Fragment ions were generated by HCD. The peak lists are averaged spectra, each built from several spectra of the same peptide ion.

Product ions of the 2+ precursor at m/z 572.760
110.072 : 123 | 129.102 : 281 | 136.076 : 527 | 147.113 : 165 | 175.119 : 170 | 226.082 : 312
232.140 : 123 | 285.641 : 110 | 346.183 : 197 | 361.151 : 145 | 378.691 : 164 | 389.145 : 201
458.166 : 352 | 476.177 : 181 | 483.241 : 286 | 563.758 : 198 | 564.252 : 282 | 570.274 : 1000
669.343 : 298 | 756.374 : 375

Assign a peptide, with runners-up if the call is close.
Q[Gln->pyro-Glu]NYSVSHNGR, probability 99%

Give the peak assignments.
| m/z | ion |
|---|---|
| 175.119 | y(1) |
| 232.140 | y(2) |
| 346.183 | y(3) |
| 483.241 | y(4) |
| 570.274 | y(5) |
| 285.641 | y(5)(2+) |
| 669.343 | y(6) |
| 756.374 | y(7) |
| 378.691 | y(7)(2+) |
| 226.082 | b(2) |
| 389.145 | b(3) |
| 476.177 | b(4) |
| 458.166 | b(4)-H2O |
| 361.151 | a(3) |
| 563.758 | parent-H2O(2+) |
| 564.252 | parent-NH3(2+) |
| 110.072 | imm H |
| 136.076 | imm Y |